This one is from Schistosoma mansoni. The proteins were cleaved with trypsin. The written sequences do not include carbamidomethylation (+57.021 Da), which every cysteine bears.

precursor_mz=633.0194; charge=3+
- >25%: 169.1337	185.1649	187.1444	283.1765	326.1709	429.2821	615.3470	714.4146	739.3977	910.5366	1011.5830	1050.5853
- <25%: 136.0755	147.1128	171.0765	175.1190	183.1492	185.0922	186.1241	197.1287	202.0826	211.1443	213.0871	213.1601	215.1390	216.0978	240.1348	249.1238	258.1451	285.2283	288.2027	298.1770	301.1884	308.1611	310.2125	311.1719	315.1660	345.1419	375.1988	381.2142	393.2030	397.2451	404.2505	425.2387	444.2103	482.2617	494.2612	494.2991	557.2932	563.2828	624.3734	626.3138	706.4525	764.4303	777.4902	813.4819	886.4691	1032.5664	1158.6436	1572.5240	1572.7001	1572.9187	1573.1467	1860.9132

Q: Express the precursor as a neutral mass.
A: 1896.036 Da = 3 × (m/z − 1.00728).

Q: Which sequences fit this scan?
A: DPLVSNLFTPVVGEPGKK [firm, 98%]

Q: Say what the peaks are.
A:
y1 147.1128
y4 429.2821
y6 615.3470
y7 714.4146
y8 813.4819
y9 910.5366
y10 1011.5830
y11 1158.6436
b2 213.0871
b3 326.1709
b4 425.2387
b6 626.3138
b7 739.3977
b8 886.4691
b3-H2O 308.1611
b5-H2O 494.2612
a2 185.0922
a3 298.1770
a4 397.2451
PV-CO internal 169.1337
PL-CO internal 183.1492
LV-CO internal 185.1649
GK internal 186.1241
PV internal 197.1287
SN internal 202.0826
PL internal 211.1443
LV internal 213.1601
FT internal 249.1238
PGK internal 283.1765
PLV internal 310.2125
SNL internal 315.1660
PVVGE internal 482.2617
PLVSNL internal 624.3734

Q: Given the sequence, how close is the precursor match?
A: The error is +0.4 ppm, given a calculated m/z of 633.0192.

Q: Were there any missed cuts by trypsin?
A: Yes; the enzyme missed 1, after K17.

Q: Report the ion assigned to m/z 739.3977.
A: The annotation at m/z 739.3977 is b7, which stands for the first 7 residues (DPLVSNL), charge 1+.